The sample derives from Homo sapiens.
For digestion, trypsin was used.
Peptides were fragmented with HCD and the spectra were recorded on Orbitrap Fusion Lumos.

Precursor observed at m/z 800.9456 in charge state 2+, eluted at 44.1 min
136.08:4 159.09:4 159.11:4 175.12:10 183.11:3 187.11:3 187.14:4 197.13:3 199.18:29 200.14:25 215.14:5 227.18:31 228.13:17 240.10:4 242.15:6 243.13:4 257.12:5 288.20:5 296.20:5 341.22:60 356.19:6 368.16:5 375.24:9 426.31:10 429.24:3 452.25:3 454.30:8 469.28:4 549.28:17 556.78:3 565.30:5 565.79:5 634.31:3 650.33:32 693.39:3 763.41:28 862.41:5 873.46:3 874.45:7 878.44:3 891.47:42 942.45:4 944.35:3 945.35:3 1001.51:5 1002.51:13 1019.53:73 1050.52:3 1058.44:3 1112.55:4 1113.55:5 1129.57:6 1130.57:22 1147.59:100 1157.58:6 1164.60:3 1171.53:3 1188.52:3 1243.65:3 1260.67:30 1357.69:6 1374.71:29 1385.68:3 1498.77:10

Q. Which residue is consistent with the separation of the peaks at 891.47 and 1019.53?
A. The peaks are 128.06 apart, matching glutamine (Q) with residue mass 128.06.

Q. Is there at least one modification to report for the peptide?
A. Yes: propionamide on C10.

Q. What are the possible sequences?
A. LLNIQQQLTC[+71.0371]SLR
Confidence: high

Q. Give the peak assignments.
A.
175.12 y1
288.20 y2
375.24 y3
549.28 y4
650.33 y5
763.41 y6
891.47 y7
1019.53 y8
1147.59 y9
1260.67 y10
1374.71 y11
227.18 b2
341.22 b3
454.30 b4
873.46 y7-H2O
874.45 y7-NH3
1001.51 y8-H2O
1002.51 y8-NH3
1129.57 y9-H2O
1130.57 y9-NH3
1243.65 y10-NH3
1357.69 y11-NH3
693.39 b6-NH3
199.18 a2
426.31 a4
187.14 internal LT-CO
197.13 internal LT-H2O
200.14 internal LN-CO
215.14 internal LT
228.13 internal LN
242.15 internal IQ
257.12 internal QQ
356.19 internal NIQ
469.28 internal LNIQ

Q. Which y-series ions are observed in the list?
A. y1, y2, y3, y4, y5, y6, y7, y8, y9, y10 and y11.

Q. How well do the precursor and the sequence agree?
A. Theoretical m/z = 800.9456, thus error = 0.0 ppm.

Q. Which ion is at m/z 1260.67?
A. The peak at m/z 1260.67 is the ion y10, which here means the last 10 residues (IQQQLTCSLR), charge 1+.